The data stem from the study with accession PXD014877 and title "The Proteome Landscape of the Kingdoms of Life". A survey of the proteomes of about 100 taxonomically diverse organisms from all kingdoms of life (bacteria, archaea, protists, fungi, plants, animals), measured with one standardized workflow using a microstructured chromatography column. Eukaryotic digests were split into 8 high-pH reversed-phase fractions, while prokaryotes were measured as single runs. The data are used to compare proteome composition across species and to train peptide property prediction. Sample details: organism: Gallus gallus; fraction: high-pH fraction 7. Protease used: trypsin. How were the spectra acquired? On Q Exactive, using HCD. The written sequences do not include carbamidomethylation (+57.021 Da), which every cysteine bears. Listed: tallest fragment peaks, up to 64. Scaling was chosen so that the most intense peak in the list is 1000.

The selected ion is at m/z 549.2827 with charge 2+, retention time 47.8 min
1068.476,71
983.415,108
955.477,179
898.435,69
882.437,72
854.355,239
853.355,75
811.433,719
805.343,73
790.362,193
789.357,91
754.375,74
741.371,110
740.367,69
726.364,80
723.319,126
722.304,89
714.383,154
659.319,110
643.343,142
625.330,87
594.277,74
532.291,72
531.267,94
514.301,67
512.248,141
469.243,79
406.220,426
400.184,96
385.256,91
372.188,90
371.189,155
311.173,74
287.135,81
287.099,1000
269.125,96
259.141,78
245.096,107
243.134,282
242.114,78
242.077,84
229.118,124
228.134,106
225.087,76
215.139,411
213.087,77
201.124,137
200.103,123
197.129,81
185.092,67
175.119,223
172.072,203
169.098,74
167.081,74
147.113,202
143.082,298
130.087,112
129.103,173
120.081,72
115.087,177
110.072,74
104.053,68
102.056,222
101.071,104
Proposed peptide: AAGSPAEEPLR - 99%
Calculated monoisotopic mass: 1096.5513 Da | Matched intensity: 35% | Bond coverage: 8 of 10 | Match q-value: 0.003 | Stretches of unproven order: P9-L10
Identified fragments:
175.119 y1
385.256 y3
514.301 y4
643.343 y5
714.383 y6
811.433 y7
406.220 y7++
955.477 y9
143.082 b2
200.103 b3
287.135 b4
625.330 y5-H2O
469.243 y9-H2O++
269.125 b4-H2O
115.087 a2
259.141 a4
242.114 GSP internal
102.056 imm. E